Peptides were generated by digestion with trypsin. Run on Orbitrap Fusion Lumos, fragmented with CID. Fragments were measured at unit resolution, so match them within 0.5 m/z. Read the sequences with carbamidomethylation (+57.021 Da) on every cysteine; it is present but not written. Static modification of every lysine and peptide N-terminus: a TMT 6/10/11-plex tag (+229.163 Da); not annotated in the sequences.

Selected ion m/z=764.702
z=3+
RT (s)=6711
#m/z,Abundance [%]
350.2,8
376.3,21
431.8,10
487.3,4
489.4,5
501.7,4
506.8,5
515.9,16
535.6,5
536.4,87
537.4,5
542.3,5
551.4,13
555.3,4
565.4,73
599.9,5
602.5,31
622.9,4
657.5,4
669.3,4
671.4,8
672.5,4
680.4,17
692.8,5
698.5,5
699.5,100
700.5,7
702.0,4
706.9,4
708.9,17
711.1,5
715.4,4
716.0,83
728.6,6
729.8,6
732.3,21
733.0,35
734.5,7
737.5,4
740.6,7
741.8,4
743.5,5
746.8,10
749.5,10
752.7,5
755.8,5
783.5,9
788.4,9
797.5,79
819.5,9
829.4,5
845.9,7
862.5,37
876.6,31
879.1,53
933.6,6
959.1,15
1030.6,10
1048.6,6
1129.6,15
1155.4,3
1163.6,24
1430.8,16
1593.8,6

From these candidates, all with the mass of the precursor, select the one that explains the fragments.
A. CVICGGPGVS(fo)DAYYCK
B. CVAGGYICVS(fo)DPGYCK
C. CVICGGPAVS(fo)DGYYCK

A, i.e. CVICGGPGVS(fo)DAYYCK.

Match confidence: 0.90
Peaks accounted for: y1+ +K at 376.3, y2+ +C at 536.4, y3+ +Y at 699.5, y3++ at 350.2, y4+ +Y at 862.5, y4++ at 431.8, y5+ +A at 933.6, y6+ +D at 1048.6, y7+ +S(fo) at 1163.6, y10++ +PGV at 708.9, y11++ +G at 737.5, y13++ +CG at 845.9, b2+ +CV at 489.4, b3+ +I at 602.5, b5+ +CG at 819.5, b6+ +G at 876.6, b8+ +PG at 1030.6, b8++ at 515.9, b9+ +V at 1129.6, b9++ at 565.4, b11++ +S(fo)D at 680.4, b12+ +A at 1430.8, b12++ at 716.0, b13+ +Y at 1593.8, b13++ at 797.5, b14++ +Y at 879.1, b15++ +C at 959.1, y11-H2O++ at 728.6, b11-H2O++ at 671.4, b12-H2O++ at 706.9, b13-H2O++ at 788.4, a4+ at 734.5, y2+ isotope at 537.4, y3+ isotope at 700.5